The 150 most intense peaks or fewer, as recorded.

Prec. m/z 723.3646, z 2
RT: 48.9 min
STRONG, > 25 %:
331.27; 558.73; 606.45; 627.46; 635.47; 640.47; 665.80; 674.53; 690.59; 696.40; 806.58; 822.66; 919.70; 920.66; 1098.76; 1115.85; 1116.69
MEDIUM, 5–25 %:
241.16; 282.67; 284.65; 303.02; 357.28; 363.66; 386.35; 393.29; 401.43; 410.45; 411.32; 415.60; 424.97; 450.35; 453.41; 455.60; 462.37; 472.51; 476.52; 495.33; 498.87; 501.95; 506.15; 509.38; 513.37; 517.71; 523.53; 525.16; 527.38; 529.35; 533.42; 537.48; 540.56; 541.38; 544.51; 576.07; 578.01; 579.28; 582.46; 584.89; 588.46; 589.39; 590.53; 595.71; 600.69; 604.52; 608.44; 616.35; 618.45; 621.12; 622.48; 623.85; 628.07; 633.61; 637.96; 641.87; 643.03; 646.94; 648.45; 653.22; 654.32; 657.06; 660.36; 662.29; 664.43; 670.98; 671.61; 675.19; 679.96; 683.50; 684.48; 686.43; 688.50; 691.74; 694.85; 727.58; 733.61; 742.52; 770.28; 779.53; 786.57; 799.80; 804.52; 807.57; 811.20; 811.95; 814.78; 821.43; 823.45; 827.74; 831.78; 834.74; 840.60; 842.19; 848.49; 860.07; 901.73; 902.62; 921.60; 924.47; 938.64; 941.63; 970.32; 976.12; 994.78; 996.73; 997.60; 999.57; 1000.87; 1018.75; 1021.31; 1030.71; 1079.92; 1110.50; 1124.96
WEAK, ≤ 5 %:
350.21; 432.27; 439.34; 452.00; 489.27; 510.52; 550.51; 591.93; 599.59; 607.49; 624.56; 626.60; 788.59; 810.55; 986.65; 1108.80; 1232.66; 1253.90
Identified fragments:
b(4) 331.27
y(4) 450.35
b(6)-H2O 509.38
b(6)-H2O isotope 510.52
b(6) 527.38
y(10)++ 558.73
y(5)-H2O 588.46
y(5) 606.45
y(5) isotope 607.49
b(7)-H2O 622.48
b(7) 640.47
y(6)-NH3 688.50
y(7)-H2O 788.59
y(7) 806.58
y(7) isotope 807.57
b(9)-H2O 822.66
b(9) 840.60
y(8) 919.70
b(10) 996.73
y(9) 1018.75
y(10)-NH3 1098.76
y(10) 1115.85
y(10) isotope 1116.69
b(12) 1253.90
Match: GSDAPVLTVRQESS
Estimated probability: 0.99
Chemical formula: C59H100N18O24
Monoisotopic mass: 1444.7158 Da
Error: -0.8 ppm
Explained intensity: 32%

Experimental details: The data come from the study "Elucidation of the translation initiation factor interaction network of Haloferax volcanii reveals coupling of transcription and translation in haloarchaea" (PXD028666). Source organism: Haloferax volcanii. Recorded for this sample: material: cytoplasmic extract, nickel affinity eluate; extract: His6-tag co-affinity isolation, tryptic digest. The sample was digested using trypsin. Fragmentation was carried out by CID, with LTQ Orbitrap Velos as the instrument. The fragment scans are low resolution (about ±0.5 m/z).